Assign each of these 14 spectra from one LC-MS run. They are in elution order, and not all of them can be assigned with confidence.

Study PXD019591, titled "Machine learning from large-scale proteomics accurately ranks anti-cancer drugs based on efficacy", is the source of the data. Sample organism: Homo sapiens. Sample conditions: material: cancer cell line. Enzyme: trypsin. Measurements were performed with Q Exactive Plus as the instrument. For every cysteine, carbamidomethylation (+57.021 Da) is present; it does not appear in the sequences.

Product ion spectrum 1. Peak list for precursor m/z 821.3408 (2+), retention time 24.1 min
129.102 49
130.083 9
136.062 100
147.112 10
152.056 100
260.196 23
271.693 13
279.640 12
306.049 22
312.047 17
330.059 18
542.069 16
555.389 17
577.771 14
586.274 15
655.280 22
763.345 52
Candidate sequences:
- STNSHQS[Phospho]STENELK - possible, 40%
- STNSHQSS[Phospho]TENELK - unlikely, 35%
- STNSHQSST[Phospho]ENELK - unlikely, 15%
Observed mass: 1640.667 Da
Identified fragments (best match): y1-H2O+ (129.102), y2+ (260.196), b6+ (655.280), y10-H3PO4++ (577.771), y1+ (147.112)

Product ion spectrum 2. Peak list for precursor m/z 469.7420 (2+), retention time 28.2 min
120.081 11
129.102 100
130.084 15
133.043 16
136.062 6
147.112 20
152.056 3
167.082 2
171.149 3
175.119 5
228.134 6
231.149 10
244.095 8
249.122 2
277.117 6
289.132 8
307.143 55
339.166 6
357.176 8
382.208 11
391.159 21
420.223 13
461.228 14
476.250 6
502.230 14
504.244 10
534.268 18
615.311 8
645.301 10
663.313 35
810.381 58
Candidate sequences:
- KFENLCK - confident, 99%
Observed mass: 937.469 Da
Identified fragments: y1-H2O+ (129.102), y6+ (810.381), y2+ (307.143), y5+ (663.313), int FEN (391.159), y1+ (147.112), y4+ (534.268), immonium C(cam) (133.043), y1-NH3+ (130.084), b4-NH3+ (502.230), p-NH3++ (461.228), y3+ (420.223), immonium F (120.081), int FENL (504.244), y5-H2O+ (645.301), y2-H2O+ (289.132), b5-NH3+ (615.311), int EN (244.095), int ENL (357.176), int FE (277.117), int ENL-H2O (339.166), int NL (228.134), int FE-CO (249.122)

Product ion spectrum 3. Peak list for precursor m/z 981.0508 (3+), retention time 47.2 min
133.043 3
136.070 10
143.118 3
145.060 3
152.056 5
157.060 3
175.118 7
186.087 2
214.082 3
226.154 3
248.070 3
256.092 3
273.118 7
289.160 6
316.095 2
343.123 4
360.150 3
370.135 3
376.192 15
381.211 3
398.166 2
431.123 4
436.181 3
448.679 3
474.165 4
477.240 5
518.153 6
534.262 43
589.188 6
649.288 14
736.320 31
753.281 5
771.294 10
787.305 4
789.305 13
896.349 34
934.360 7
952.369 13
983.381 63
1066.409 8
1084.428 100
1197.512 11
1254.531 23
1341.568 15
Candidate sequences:
- ASDSM[Oxidation]DSLYSGQS[Phospho]SSSGITSCSDGTSNR selected as M+1 - unlikely, 30%
- ASDSM[Oxidation]DS[Phospho]LYSGQSSSSGITSCSDGTSNR selected as M+1 - unlikely, 15%
- ASDSM[Oxidation]DSLYSGQSS[Phospho]SSGITSCSDGTSNR selected as M+1 - unlikely, 10%
- ASDS[Phospho]M[Oxidation]DSLYSGQSSSSGITSCSDGTSNR selected as M+1 - unlikely, 10%
Observed mass: 2940.131 Da (M+1 peak)
Identified fragments (best match): y10+ (1084.428), y9+ (983.381), y5+ (534.262), y8+ (896.349), y7+ (736.320), y12+ (1254.531), y13+ (1341.568), y3+ (376.192), y6+ (649.288), y11+ (1197.512), y10-H2O+ (1066.409), y1+ (175.118), y18++ (934.360), int SGQ (273.118), y2+ (289.160), y4+ (477.240), b4-H2O+ (343.123), y8++ (448.679), y7-NH3++ (360.150), int SG (145.060), int YSGQ (436.181), immonium C(cam) (133.043), int SC (248.070), b3-H2O+ (256.092), int GQ (186.087)

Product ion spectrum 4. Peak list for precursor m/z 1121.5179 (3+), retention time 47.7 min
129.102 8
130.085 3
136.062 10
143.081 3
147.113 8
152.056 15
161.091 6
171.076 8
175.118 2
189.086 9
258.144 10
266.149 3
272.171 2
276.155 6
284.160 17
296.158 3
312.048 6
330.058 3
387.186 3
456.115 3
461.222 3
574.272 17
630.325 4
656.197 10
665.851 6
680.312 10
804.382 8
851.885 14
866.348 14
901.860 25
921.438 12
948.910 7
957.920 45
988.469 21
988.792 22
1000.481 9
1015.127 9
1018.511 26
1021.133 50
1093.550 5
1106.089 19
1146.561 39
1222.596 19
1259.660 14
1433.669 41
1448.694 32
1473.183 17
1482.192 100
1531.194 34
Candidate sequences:
- STLPPAGRPSEEPEPDY[Phospho]EAIQTLNREEEK - probable, 85%
Observed mass: 3361.532 Da
Identified fragments: y26+++ (1021.133), y15++ (957.920), y9+ (1146.561), y26++ (1531.194), b14+ (1448.694), y8+ (1018.511), b12+ (1222.596), b3-H2O+ (284.160), y13++ (851.885), y10+ (1259.660), int PDY[Phospho]EA (656.197), y2-H2O+ (258.144), b2+ (189.086), b2-H2O+ (171.076), y6+ (804.382), y1+ (147.113), y1-H2O+ (129.102), y15-H2O++ (948.910), y2+ (276.155), y11++ (665.851), a2+ (161.091), b11+ (1093.550), y10++ (630.325), int PDY[Phospho] (456.115), y3-H2O+ (387.186), int PPA (266.149), y1-NH3+ (130.085)

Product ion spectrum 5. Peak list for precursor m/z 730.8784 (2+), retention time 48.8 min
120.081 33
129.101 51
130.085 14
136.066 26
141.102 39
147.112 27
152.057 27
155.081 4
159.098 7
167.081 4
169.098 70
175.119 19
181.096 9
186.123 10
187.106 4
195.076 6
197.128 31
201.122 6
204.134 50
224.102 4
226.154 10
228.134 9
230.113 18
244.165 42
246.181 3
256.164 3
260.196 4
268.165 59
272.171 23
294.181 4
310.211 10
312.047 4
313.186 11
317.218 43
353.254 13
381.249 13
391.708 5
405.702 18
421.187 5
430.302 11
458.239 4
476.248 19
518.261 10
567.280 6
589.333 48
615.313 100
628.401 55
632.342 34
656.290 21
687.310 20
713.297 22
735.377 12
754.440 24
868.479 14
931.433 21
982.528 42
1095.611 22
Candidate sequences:
- APVINNGS[Phospho]PTILGK - confident, 99%
Observed mass: 1459.742 Da
Identified fragments: b2+ (169.098), b3+ (268.165), y6+ (628.401), y1-H2O+ (129.101), y2+ (204.134), y3+ (317.218), y10-H3PO4+ (982.528), a2+ (141.102), int PV (197.128), y1+ (147.112), y8-H3PO4+ (754.440), y11-H3PO4+ (1095.611), y9-H3PO4+ (868.479), y1-NH3+ (130.085), b4+ (381.249), a4+ (353.254), b8-H3PO4+ (735.377), y4+ (430.302), int PVI (310.211), y2-H2O+ (186.123), int IN (228.134), y2-NH3+ (187.106)

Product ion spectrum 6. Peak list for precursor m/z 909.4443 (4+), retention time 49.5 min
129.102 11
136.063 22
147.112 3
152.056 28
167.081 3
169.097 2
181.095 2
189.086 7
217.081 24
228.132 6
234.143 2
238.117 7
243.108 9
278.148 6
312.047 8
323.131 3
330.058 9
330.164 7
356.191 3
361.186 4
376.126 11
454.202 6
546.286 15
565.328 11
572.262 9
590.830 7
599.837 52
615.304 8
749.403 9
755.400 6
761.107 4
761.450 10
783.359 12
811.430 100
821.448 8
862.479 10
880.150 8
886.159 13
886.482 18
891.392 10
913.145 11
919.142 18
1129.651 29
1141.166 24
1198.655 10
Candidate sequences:
- SEINQQT[Phospho]PPT[Phospho]PTPRPPLPVKS[Phospho]PAVLHLQHSK - likely, 70%
- SEINQQT[Phospho]PPTPT[Phospho]PRPPLPVKS[Phospho]PAVLHLQHSK - unlikely, 15%
- SEINQQTPPT[Phospho]PT[Phospho]PRPPLPVKS[Phospho]PAVLHLQHSK - unlikely, 5%
Observed mass: 3633.748 Da
Identified fragments (best match): y11-H3PO4++ (599.837), y10+ (1129.651), y21-H3PO4++ (1141.166), b2+ (217.081), b7-H3PO4+ (783.359), y1-H2O+ (129.102), y10++ (565.328), int T[Phospho]PP (376.126), y7+ (862.479), y11-H3PO4+ (1198.655), b5+ (572.262), y6+ (749.403), b3+ (330.164), a2+ (189.086), y1+ (147.112), int INQ (356.191), y2+ (234.143)

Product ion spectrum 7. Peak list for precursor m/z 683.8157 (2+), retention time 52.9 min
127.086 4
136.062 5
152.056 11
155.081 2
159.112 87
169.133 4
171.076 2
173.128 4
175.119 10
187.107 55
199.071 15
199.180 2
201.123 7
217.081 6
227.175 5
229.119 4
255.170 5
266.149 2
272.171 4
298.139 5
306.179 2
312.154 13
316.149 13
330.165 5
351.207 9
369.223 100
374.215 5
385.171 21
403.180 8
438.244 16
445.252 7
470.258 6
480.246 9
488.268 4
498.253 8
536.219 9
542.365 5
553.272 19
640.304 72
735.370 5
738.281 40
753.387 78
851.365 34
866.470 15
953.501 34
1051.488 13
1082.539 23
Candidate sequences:
- SVESLLSDS[Phospho]PPR - confident, 99%
Observed mass: 1365.617 Da
Identified fragments: y3+ (369.223), a2+ (159.112), y7-H3PO4+ (753.387), y11++ (640.304), b2+ (187.107), y6+ (738.281), y7+ (851.365), y9-H3PO4+ (953.501), y10-H3PO4+ (1082.539), b4-H2O+ (385.171), y5-H3PO4+ (553.272), y4-H3PO4+ (438.244), y8-H3PO4+ (866.470), int ES-H2O (199.071), int ESL-H2O (312.154), b3+ (316.149), y9+ (1051.488), y1+ (175.119), y4+ (536.219), b5-H2O+ (498.253), b4+ (403.180), int SL (201.123), int ES (217.081), b3-H2O+ (298.139), int ESL (330.165), int LL (227.175), int SL-CO (173.128), y2+ (272.171), int VE (229.119), int LL-CO (199.180)

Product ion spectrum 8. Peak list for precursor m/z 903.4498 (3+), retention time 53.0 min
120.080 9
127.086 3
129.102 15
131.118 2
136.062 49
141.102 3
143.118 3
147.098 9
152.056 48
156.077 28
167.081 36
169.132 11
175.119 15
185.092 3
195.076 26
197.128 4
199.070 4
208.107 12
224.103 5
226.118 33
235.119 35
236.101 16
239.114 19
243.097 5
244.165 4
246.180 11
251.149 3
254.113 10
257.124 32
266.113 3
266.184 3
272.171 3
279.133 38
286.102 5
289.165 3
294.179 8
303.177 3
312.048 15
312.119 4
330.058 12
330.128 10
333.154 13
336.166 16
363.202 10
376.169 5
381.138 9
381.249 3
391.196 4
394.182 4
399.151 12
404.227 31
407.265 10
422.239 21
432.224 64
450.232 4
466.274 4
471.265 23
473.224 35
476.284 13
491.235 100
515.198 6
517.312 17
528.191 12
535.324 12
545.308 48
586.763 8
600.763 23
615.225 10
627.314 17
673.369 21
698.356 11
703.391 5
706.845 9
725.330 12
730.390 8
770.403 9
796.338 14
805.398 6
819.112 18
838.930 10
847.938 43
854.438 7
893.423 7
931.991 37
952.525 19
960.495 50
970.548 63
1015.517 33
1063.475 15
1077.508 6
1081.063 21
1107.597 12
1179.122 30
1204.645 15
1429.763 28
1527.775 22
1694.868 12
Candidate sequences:
- SS[Phospho]PPVLQGPAPAGFSQHPGLLVPHTH - possible, 45%
- S[Phospho]SPPVLQGPAPAGFSQHPGLLVPHTH - possible, 40%
Observed mass: 2707.328 Da
Identified fragments (best match): y4+ (491.235), y9+ (970.548), y19++ (960.495), y16++ (847.938), y18++ (931.991), y4-H2O+ (473.224), y20-H2O++ (1015.517), int GPA (226.118), y2+ (257.124), y23++ (1179.122), y1+ (156.077), y21++ (1081.063), y2-H2O+ (239.114), y9-H2O+ (952.525), int PHT (336.166), y10+ (1107.597), int PPVLQ (535.324), y16+ (1694.868), b3-H3PO4+ (254.113), int PPVL (407.265), y16-H2O++ (838.930), immonium F (120.080), int PPV (294.179), y6+ (703.391), y3-H2O+ (376.169), y3+ (394.182), b5-H3PO4+ (450.232), int PGLL (381.249)

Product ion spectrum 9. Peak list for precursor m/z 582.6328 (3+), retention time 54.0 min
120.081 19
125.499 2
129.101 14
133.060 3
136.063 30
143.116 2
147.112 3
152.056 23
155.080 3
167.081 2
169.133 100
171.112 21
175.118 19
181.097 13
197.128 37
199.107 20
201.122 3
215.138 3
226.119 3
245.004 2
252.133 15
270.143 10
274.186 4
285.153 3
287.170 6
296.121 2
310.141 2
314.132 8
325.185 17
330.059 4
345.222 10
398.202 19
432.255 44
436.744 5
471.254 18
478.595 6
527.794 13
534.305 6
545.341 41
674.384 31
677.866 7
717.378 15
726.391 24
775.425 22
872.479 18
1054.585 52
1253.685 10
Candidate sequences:
- PVPTAQLS[Phospho]PTEISAVR - confident, 99%
Observed mass: 1744.877 Da
Identified fragments: a2+ (169.133), y10-H3PO4+ (1054.585), y4+ (432.255), y5+ (545.341), b2+ (197.128), y6+ (674.384), y14-H3PO4++ (726.391), y7+ (775.425), int AV (171.112), int PT (199.107), y1+ (175.118), int PTAQ (398.202), y8+ (872.479), y9-H3PO4++ (471.254), int PTA-H2O (252.133), int PT-H2O (181.097), y10-H3PO4++ (527.794), y3+ (345.222), y12-H3PO4+ (1253.685), int PTA (270.143), y13-H3PO4++ (677.866), y8++ (436.744), y2+ (274.186), int IS (201.122), int AV-CO (143.116)

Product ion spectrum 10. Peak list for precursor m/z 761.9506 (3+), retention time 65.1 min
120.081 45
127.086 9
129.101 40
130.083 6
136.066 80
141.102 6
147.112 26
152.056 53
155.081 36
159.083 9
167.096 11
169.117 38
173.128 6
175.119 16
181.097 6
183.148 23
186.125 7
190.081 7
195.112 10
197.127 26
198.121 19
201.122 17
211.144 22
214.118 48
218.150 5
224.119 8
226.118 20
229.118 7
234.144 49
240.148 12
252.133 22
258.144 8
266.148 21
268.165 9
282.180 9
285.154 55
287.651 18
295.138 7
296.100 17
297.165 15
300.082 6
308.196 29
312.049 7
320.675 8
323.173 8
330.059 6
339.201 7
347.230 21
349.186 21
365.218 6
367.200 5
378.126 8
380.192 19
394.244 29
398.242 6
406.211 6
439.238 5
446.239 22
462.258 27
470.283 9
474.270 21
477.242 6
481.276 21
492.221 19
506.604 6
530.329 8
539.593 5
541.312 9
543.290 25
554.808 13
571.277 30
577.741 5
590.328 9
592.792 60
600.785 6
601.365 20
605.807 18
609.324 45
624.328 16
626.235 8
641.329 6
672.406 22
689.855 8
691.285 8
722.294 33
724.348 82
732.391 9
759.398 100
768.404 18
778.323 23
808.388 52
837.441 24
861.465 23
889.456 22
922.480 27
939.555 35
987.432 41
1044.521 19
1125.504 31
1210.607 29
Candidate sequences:
- KS[Phospho]PVFS[Phospho]DEDS[Phospho]DLDFDISK - probable, 95%
Observed mass: 2282.830 Da
Identified fragments: y6+ (724.348), y2+ (234.144), immonium F (120.081), y5+ (609.324), y1-H2O+ (129.101), b4-H3PO4+ (394.244), y4+ (462.258), y1+ (147.112), y7+ (837.441), y3+ (347.230), b2-H3PO4+ (198.121), b4+ (492.221), b2+ (296.100), b5-H3PO4+ (541.312)

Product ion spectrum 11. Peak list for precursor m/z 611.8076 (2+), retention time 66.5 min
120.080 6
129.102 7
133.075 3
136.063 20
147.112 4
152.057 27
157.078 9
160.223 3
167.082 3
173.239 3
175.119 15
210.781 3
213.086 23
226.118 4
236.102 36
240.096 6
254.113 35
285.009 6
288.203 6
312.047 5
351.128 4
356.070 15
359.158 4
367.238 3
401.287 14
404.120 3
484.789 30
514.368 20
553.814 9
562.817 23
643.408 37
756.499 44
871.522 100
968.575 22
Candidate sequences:
- SS[Phospho]PDLELLLR - likely, 75%
- S[Phospho]SPDLELLLR - unlikely, 20%
Observed mass: 1221.601 Da
Identified fragments (best match): y7+ (871.522), y6+ (756.499), y5+ (643.408), b3-H3PO4+ (254.113), y8++ (484.789), p-H3PO4++ (562.817), int PD (213.086), y8+ (968.575), y4+ (514.368), y1+ (175.119), y3+ (401.287), y2+ (288.203)

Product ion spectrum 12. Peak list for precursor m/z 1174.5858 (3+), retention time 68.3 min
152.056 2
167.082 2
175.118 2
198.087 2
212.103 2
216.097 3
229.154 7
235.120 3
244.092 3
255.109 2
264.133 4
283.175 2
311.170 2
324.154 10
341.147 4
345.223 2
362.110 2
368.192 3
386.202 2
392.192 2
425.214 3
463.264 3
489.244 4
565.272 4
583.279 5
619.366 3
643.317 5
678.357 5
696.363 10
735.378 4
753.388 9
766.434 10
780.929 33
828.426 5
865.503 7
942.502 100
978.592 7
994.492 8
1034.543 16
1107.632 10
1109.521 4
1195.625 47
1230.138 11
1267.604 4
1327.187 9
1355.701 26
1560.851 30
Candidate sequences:
- GGTLGGGTLGPPS[Phospho]PPGAPSPPEPGGEIELVFRPHPL - probable, 90%
Observed mass: 3520.736 Da
Identified fragments: y17++ (942.502), y23++ (1195.625), y14++ (780.929), y14+ (1560.851), y27-H3PO4++ (1355.701), y19++ (1034.543), y24-H3PO4++ (1230.138), y9+ (1107.632), int PPE (324.154), b9-H2O+ (696.363), y6+ (766.434), b10-H2O+ (753.388), y26-H3PO4++ (1327.187), y2+ (229.154), y7+ (865.503), y8+ (978.592), b8-H2O+ (583.279), int EPGG (341.147), b5-H2O+ (368.192), y5+ (619.366), int PH (235.120), b3+ (216.097), int GGE (244.092), b6-H2O+ (425.214), y4+ (463.264), int PPS[Phospho] (362.110), b5+ (386.202), int PGG (212.103), b4-H2O+ (311.170), b3-H2O+ (198.087)

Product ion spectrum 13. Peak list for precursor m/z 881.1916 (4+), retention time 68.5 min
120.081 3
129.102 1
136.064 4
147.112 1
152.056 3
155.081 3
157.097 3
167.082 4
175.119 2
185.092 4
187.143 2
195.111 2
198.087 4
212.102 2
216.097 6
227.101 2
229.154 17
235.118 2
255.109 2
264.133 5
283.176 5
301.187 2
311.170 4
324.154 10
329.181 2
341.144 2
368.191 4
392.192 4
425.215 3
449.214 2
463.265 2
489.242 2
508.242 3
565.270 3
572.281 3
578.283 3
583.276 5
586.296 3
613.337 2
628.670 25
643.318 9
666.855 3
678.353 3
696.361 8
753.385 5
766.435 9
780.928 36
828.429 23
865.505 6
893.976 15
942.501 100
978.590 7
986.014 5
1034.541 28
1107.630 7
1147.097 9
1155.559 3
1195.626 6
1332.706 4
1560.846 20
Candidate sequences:
- GGTLGGGTLGPPS[Phospho]PPGAPSPPEPGGEIELVFRPHPL - possible, 50%
- GGTLGGGT[Phospho]LGPPSPPGAPSPPEPGGEIELVFRPHPL - possible, 40%
Observed mass: 3520.737 Da
Identified fragments (best match): y17++ (942.501), y14++ (780.928), y19++ (1034.541), y17+++ (628.670), y14+ (1560.846), y2+ (229.154), y16++ (893.976), int PPE (324.154), y22++ (1147.097), y6+ (766.435), b9-H2O+ (696.361), y9+ (1107.630), y8+ (978.590), y7+ (865.505), y23++ (1195.626), b3+ (216.097), b8-H2O+ (583.276), y18++ (986.014), b10-H2O+ (753.385), b5-H2O+ (368.191), b3-H2O+ (198.087), int PS (185.092), int PS-H2O (167.082), b4-H2O+ (311.170), b6-H2O+ (425.215), int PSPPE (508.242), int PS-CO (157.097), immonium F (120.081), int GP (155.081), int EPGG (341.144), int PP (195.111), y4+ (463.265), int PE (227.101), int PH (235.118), b4+ (329.181), int PGG (212.102), a4+ (301.187)

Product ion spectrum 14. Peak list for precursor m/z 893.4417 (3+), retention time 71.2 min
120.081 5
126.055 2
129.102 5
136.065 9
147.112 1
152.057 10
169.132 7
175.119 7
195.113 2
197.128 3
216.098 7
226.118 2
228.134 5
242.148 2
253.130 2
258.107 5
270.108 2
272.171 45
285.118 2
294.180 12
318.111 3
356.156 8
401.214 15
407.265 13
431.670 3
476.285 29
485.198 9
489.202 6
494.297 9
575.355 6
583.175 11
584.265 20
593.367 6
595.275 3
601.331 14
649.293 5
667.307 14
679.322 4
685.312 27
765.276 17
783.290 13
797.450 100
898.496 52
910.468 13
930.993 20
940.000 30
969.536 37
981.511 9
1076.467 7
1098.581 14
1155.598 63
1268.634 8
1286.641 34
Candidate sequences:
- TNS[Phospho]AEVTPPVLSVM[Oxidation]GEATPVSIEPR selected as M+1 - probable, 85%
Observed mass: 2677.303 Da (M+1 peak)
Identified fragments: y7+ (797.450), y11+ (1155.598), y8+ (898.496), y2+ (272.171), y9+ (969.536), b7-H3PO4+ (685.312), b6-H3PO4+ (584.265), b7-H2O+ (765.276), y3+ (401.214), y10+ (1098.581), y5+ (601.331), int PPVL (407.265), b7+ (783.290), int PPV (294.180), b5+ (583.175), int PPVLS (494.297), b5-H3PO4+ (485.198), b4-H3PO4+ (356.156), b10+ (1076.467), int PV-CO (169.132), y1+ (175.119), b2+ (216.098), int PPVLSV (593.367), int GEA (258.107), int PV (197.128), b3-H3PO4+ (285.118), int PP (195.113)